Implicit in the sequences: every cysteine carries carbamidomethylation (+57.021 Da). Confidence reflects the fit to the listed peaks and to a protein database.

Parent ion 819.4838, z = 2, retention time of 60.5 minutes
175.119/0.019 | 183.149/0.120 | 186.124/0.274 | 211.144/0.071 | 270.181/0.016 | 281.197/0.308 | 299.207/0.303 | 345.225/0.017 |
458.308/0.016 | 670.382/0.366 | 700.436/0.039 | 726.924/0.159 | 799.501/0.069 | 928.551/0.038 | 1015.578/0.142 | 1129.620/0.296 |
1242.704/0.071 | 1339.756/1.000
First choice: GKLPINSEVEILGIR
Match confidence: 0.70
Next best: GKLPLNSEVEILGIR 0.25
Neutral mass: 1636.953 Da
Explained peaks, assuming the first: y12 at 1339.76, y12^2 at 670.38, b3-18 at 281.20, b3 at 299.21, y10 at 1129.62, b2 at 186.12, y13^2 at 726.92, y9 at 1015.58, int(LP-28) at 183.15, int(LP) at 211.14, y11 at 1242.70, y7 at 799.50, y6 at 700.44, y8 at 928.55, y1 at 175.12, y3 at 345.23, y4 at 458.31

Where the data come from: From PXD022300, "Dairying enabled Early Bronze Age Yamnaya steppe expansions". Recorded for this sample: organism: Homo sapiens; material: dental calculus (ancient). The peptides result from digestion with trypsin. Instrument = Q Exactive HF.